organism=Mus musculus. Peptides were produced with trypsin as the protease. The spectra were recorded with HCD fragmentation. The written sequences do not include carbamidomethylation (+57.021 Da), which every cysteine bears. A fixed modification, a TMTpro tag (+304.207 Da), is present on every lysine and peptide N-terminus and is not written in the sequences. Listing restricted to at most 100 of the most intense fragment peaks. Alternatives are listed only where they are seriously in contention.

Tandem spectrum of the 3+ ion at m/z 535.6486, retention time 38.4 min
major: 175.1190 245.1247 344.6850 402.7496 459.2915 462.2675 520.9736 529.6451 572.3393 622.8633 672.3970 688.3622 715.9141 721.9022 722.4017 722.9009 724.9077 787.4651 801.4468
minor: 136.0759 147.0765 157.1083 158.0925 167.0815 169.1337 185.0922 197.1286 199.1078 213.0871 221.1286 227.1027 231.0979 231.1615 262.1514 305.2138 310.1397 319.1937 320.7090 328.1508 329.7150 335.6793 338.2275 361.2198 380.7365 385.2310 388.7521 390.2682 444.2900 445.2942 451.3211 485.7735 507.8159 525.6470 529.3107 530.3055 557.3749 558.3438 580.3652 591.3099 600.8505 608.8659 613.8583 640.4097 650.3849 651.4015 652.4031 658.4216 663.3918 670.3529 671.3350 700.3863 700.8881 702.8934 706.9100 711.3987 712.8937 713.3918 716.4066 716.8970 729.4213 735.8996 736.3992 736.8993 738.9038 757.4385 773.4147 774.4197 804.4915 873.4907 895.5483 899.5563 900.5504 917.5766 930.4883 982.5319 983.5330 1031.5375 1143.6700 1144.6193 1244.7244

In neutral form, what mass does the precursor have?
The m/z less the proton mass (1.00728), all multiplied by 3, is 1603.924 Da.

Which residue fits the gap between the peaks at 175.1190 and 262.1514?
The observed gap, 87.0324, agrees with the residue mass of serine (S), 87.0320.

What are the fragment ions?
157.1083,y1-H2O
158.0925,y1-NH3
175.1190,y1
199.1078,internal PE-CO
213.0871,internal TE-H2O
227.1027,internal PE
231.0979,internal TE
231.1615,b1++
245.1247,y2-NH3
262.1514,y2
305.2138,cleaved tag
310.1397,internal PET-H2O
328.1508,internal PET
329.7150,b3-NH3++
335.6793,y6-H2O++
338.2275,b3++
344.6850,y6++
361.2198,y3
402.7496,b4++
459.2915,b5++
462.2675,y4
507.8159,b6++
529.6451,prec-H2O+++
557.3749,b2-NH3
572.3393,b7++
591.3099,y5
613.8583,b8-H2O++
622.8633,b8++
658.4216,b3-NH3
663.3918,b9-H2O++
670.3529,y6-H2O
671.3350,y6-NH3
672.3970,b9++
688.3622,y6
706.9100,b10-H2O++
715.9141,b10++
787.4651,b4-NH3
801.4468,y7
804.4915,b4
899.5563,b5-H2O
900.5504,b5-NH3
917.5766,b5
930.4883,y8
1031.5375,y9
1143.6700,b7
1144.6193,y10
1244.7244,b8

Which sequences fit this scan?
1) RITEIPETVSR: very high

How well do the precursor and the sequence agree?
Taking 535.6479 as the calculated m/z, the error equals +1.3 ppm.

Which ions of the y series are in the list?
y1, y2, y3, y4, y5, y6, y7, y8, y9 and y10.